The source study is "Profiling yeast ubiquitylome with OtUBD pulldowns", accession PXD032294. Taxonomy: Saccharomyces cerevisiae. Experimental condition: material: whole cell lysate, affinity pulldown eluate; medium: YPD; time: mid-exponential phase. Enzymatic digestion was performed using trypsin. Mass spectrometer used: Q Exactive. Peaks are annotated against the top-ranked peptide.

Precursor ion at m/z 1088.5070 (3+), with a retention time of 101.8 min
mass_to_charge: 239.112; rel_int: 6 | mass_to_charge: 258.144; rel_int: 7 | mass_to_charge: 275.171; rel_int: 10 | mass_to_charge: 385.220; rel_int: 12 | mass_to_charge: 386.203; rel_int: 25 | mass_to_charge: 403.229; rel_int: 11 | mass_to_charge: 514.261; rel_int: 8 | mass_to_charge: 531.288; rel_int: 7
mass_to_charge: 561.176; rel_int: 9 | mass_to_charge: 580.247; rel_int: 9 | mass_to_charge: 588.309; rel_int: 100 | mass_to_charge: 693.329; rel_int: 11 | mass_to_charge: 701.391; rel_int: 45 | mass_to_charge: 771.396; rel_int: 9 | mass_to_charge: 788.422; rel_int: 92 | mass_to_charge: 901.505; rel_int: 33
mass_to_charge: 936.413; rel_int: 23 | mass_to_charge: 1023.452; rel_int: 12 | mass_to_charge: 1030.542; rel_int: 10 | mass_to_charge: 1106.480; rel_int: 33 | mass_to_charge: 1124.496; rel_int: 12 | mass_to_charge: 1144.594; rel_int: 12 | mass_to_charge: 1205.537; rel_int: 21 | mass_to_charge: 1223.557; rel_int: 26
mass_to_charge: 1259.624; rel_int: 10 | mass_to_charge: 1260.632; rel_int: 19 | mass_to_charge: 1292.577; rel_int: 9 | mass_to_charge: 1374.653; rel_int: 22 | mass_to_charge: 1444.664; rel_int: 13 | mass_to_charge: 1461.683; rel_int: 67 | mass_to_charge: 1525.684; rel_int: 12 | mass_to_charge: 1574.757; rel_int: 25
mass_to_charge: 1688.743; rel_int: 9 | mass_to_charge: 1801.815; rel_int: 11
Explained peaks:
y2 +QK: 275.171
y3 +Q: 403.229
y4 +Q: 531.288
y5 +G: 588.309
y6 +L: 701.391
y7 +S: 788.422
y8 +L: 901.505
y9 +E: 1030.542
y10 +N: 1144.594
y11 +D: 1259.624
y12 +D: 1374.653
y13 +S: 1461.683
y14 +L: 1574.757
b5: 580.247
b6 +I: 693.329
b8 +NE: 936.413
b9 +S: 1023.452
b10 +T: 1124.496
b11 +V: 1223.557
b14 +SSQ: 1525.684
b15 +Y: 1688.743
b16 +L: 1801.815
y2-NH3: 258.144
y3-H2O: 385.220
y3-NH3: 386.203
y4-NH3: 514.261
y7-NH3: 771.396
y13-NH3: 1444.664
b10-H2O: 1106.480
b11-H2O: 1205.537
b12-H2O: 1292.577
y11 isotope: 1260.632
Top candidate: VNNDHINESTVSSQYLSDDNELSLGQQQK picked at isotope +1 (0.90)
Mods: none | Share of listed intensity explained: 98% | Bond coverage: 20 of 28 | Neutral mass: 3262.499 Da (M+1 peak)